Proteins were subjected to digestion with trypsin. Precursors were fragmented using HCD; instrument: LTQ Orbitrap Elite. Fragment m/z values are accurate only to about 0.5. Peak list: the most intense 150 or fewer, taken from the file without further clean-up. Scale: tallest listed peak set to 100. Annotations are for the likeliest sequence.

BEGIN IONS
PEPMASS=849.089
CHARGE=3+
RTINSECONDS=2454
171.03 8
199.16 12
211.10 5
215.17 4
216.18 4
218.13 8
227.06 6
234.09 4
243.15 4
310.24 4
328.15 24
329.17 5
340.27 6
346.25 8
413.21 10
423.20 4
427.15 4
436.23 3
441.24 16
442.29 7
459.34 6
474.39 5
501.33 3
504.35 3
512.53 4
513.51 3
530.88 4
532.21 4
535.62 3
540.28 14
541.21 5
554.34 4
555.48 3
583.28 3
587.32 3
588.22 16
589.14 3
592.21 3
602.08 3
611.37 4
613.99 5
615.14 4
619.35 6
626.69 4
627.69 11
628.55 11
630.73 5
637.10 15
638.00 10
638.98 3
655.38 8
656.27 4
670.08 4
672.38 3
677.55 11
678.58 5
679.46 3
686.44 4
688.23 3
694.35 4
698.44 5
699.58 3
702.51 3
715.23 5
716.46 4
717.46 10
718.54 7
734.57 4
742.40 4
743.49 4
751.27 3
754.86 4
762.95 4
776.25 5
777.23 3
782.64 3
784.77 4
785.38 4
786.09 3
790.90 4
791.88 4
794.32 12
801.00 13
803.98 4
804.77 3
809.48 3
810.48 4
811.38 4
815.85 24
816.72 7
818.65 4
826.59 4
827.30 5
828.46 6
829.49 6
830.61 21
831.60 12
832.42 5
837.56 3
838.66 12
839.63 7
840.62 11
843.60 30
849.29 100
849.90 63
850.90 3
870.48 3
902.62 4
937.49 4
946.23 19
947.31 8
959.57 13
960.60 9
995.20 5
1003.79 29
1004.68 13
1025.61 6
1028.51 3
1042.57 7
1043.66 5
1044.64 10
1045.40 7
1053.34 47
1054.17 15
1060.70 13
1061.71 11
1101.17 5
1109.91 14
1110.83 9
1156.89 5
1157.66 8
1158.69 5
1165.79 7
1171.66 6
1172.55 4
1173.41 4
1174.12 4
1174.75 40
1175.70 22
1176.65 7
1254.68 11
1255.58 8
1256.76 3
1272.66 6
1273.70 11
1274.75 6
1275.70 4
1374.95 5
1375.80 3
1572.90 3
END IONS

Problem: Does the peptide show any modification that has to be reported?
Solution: Negative.

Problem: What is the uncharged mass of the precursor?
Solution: The calculation (m/z − 1.00728) × 3 returns 2544.245 Da.

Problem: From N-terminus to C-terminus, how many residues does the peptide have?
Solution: The peptide is 23 residues long.

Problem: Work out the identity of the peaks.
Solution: [(218.13, "y2+"), (346.25, "y3+"), (459.34, "y4+"), (717.46, "y6+"), (830.61, "y7+"), (959.57, "y8+"), (1060.70, "y9+"), (530.88, "y9++"), (1174.75, "y10+"), (1273.70, "y11+"), (838.66, "y15++"), (902.62, "y16++"), (946.23, "y17++"), (1003.79, "y18++"), (1053.34, "y19++"), (1109.91, "y20++"), (1174.12, "y21++"), (815.85, "y22+++"), (199.16, "b2+"), (328.15, "b3+"), (441.24, "b4+"), (540.28, "b5+"), (655.38, "b6+"), (742.40, "b7+"), (870.48, "b8+"), (1272.66, "b12+"), (637.10, "b12++"), (686.44, "b13++"), (1157.66, "y10-NH3+"), (423.20, "b4-H2O+"), (541.21, "b5+ isotope"), (656.27, "b6+ isotope"), (831.60, "y7+ isotope"), (960.60, "y8+ isotope"), (1158.69, "y10-NH3+ isotope"), (1175.70, "y10+ isotope"), (1274.75, "y11+ isotope")]

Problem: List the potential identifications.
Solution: TPEIVDSQGDETVNTEIEELKAK
Chance of being right: 0.99